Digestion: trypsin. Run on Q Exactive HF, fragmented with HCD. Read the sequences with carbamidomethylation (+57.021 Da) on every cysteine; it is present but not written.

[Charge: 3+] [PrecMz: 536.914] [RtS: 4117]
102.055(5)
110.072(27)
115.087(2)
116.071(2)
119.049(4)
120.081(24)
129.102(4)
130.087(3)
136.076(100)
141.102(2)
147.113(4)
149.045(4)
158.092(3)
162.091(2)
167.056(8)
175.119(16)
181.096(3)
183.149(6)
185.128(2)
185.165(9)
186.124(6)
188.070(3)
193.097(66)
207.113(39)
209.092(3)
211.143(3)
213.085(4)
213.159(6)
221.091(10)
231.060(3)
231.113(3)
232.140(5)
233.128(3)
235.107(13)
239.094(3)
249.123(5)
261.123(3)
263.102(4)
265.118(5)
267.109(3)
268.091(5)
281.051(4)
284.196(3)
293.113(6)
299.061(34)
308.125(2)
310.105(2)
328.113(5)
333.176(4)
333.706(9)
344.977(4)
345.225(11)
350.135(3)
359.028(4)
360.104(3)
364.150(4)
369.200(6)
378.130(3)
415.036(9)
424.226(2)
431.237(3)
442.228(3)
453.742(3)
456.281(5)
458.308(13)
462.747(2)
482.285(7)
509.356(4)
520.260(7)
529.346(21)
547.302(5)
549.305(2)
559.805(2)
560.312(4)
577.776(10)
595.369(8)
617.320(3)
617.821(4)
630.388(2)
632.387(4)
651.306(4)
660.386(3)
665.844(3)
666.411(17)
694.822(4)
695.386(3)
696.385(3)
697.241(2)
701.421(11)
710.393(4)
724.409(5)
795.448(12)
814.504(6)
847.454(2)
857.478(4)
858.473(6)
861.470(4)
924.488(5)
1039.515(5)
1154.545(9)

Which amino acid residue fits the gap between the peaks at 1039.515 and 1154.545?
The two peaks differ by 115.030; this matches aspartate (D), residue mass 115.027.

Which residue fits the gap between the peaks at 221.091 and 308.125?
Delta = 87.034; match: serine (S) (residue mass 87.032).

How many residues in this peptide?
14 amino acid residues.

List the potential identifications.
GYSFDDEEHALGLR
How sure: 99%
Alternative assignments: none in contention

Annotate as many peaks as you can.
136.08	imm. Y
193.10	a2
207.11	SF-CO internal
110.07	imm. H
120.08	imm. F
529.35	y5
666.41	y6
175.12	y1
458.31	y4
235.11	SF internal
795.45	y7
345.23	y3
221.09	b2
577.78	y10²⁺
333.71	y6²⁺
1154.55	y10
520.26	y9²⁺
1039.52	y9
102.06	imm. E
924.49	y8
694.82	y12²⁺
263.10	FD internal
651.31	y11²⁺
453.74	y8-H2O²⁺
231.06	DD internal
378.13	FDD internal
284.20	LGL internal
158.09	y1-NH3
267.11	EH internal
360.10	DDE internal
350.14	SFD internal
462.75	y8²⁺
308.13	b3
185.13	AL internal

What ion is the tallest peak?
At m/z 136.076: imm. Y, corresponding to the immonium ion of tyrosine.

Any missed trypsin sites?
It has none.

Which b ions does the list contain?
b2 and b3.